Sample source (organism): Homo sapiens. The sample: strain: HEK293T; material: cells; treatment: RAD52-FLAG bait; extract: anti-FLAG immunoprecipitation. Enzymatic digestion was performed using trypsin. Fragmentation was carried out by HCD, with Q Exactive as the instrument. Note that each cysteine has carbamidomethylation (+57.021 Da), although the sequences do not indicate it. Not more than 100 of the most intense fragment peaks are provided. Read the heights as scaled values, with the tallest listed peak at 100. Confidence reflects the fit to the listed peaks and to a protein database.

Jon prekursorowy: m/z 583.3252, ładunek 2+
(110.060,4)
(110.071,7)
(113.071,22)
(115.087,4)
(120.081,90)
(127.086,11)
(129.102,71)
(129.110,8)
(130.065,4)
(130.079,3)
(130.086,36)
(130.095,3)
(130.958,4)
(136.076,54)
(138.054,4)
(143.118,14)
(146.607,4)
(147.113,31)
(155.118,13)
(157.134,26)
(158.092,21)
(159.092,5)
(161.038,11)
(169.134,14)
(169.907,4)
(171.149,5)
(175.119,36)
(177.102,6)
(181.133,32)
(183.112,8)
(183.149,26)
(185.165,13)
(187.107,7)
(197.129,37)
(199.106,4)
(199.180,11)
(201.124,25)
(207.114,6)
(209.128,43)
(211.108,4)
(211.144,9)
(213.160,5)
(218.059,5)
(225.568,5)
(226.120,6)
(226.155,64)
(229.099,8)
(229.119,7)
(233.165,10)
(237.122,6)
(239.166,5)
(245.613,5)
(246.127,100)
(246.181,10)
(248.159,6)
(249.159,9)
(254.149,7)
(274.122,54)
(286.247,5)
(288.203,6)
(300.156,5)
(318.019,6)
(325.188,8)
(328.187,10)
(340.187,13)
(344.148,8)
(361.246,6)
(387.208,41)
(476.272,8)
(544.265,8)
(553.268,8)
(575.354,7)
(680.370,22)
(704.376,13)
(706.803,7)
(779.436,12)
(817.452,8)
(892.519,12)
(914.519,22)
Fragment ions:
  175.119 y1 +R
  288.203 y2 +L
  680.370 y6
  779.436 y7 +V
  892.519 y8 +L
  274.122 b2 +CL
  387.208 b3 +L
  158.092 y1-NH3
  246.127 a2
  120.081 imm F
Peptide candidates:
1. CLLVGFSTLR | 0.98
Formula: C52H88N14O14S; Theoretical neutral mass: 1164.6325 Da; Error: +2.9 ppm; Bonds covered: 5 of 9; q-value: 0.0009; Organism: Homo sapiens; Observed mass: 1164.636 Da; Order not shown by the fragments: C1-L2, G5-T8